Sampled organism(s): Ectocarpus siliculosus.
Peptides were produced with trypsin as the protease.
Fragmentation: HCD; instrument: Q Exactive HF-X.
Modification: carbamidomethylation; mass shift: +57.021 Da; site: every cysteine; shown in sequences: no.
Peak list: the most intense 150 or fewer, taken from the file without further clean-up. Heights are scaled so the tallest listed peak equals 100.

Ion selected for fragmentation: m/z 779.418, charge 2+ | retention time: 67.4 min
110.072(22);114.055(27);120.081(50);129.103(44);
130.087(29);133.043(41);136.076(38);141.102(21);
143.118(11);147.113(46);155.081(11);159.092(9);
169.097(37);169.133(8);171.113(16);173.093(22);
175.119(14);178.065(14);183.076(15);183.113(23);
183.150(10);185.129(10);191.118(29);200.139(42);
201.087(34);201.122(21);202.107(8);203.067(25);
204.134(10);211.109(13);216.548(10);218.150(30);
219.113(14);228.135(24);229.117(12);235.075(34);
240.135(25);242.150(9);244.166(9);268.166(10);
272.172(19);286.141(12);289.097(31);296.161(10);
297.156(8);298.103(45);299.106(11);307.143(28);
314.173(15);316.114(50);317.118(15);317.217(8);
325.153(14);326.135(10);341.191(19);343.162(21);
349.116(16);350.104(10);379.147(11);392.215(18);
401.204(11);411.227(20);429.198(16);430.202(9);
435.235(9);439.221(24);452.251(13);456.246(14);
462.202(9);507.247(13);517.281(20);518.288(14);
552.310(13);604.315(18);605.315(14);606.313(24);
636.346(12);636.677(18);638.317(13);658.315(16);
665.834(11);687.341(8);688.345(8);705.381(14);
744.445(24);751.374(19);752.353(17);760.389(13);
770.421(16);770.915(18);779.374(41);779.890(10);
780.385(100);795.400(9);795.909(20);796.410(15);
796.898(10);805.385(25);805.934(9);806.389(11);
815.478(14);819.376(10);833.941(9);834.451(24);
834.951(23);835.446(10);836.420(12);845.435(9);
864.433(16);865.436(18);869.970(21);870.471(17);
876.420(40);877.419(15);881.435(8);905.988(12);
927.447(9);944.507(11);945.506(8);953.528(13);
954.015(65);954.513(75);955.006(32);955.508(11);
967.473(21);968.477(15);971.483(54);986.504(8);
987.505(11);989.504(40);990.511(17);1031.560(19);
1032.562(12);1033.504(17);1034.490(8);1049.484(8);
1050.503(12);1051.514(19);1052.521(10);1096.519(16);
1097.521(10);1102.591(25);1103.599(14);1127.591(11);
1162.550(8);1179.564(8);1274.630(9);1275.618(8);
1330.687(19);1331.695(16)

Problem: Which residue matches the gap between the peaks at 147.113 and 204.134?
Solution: The gap comes to 57.021. The residue that fits is glycine (G), residue mass 57.021.

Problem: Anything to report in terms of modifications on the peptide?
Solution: Modifications to report: none.

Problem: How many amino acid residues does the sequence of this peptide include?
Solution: 14 amino acid residues.

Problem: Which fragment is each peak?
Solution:
120.081,Imm-F
147.113,y1
129.103,y1-H2O
200.139,a2
876.420,y8
989.504,y9
130.087,y1-NH3
805.385,y7
1102.591,y10
228.135,b2
439.221,b4-NH3
110.072,Imm-H
343.162,b3
341.191,y3
1330.687,y12
990.511,y9 isotope
770.421,precursor-H2O(2+)
1331.695,y12 isotope
658.315,y6
877.419,y8 isotope
325.153,b3-H2O
1103.599,y10 isotope
456.246,b4
552.310,b5-NH3
211.109,b2-NH3
806.389,y7 isotope
326.135,b3-NH3
204.134,y2

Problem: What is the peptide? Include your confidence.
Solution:
1. QVDILLAFSTEHGK | near certain, 99%
Another precursor seems to contribute: AFCQWIM[Oxidation]SPICK, charge 2, m/z 778.86; its peaks: b2 219.113, y2 307.143, b3 379.147, y4 517.281, y5 604.315, y7 864.433